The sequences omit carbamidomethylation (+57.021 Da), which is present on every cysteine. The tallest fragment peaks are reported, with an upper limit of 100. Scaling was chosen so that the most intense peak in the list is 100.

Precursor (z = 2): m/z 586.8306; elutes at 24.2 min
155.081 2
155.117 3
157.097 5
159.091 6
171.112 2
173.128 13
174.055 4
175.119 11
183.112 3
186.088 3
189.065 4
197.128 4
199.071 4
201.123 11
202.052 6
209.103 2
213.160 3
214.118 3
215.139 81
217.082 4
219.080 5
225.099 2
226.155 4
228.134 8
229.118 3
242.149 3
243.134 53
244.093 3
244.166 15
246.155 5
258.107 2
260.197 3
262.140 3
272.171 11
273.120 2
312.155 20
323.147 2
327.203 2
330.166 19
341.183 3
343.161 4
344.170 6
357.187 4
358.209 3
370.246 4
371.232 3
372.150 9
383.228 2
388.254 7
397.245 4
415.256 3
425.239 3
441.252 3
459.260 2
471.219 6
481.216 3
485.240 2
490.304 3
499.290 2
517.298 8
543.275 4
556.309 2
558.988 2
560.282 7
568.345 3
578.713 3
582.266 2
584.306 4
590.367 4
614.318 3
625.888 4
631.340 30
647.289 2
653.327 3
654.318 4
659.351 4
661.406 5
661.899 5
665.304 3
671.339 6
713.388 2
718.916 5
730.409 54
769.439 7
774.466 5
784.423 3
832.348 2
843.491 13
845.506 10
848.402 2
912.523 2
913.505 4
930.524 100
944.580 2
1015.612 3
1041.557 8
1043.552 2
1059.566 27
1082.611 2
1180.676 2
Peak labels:
- internal SI-CO, 173.13
- internal SI-H2O, 183.11
- internal ES-H2O, 199.07
- internal SI, 201.12
- internal IV, 213.16
- internal VN, 214.12
- a2, 215.14
- internal ES, 217.08
- internal QI, 242.15
- b2, 243.13
- internal NE, 244.09
- internal EQ, 258.11
- y2, 260.20
- b3-H2O, 312.16
- internal IVN, 327.20
- b3, 330.17
- internal VNE, 343.16
- y3-H2O, 370.25
- y3-NH3, 371.23
- internal NEQ, 372.15
- y3, 388.25
- b4-H2O, 425.24
- internal VNEQ, 471.22
- y4-H2O, 499.29
- y4, 517.30
- y5-NH3, 614.32
- y5, 631.34
- y6-NH3, 713.39
- y6, 730.41
- y7, 843.49
- y8-NH3, 913.51
- y8, 930.52
- y9-H2O, 1041.56
- y9, 1059.57
Candidate: IESIVNEQIK - almost certain
PTMs: none; Chemical formula: C51H89N13O18; Matched intensity: 66%; Bond coverage: 8 of 9; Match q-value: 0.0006; Residues whose order the peaks leave open: I9-K10

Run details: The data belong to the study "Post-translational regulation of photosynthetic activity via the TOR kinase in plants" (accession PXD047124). Sample origin: Nicotiana benthamiana. Protein digestion was performed with trypsin. For these measurements the instrument was Q Exactive and fragmentation was done by HCD.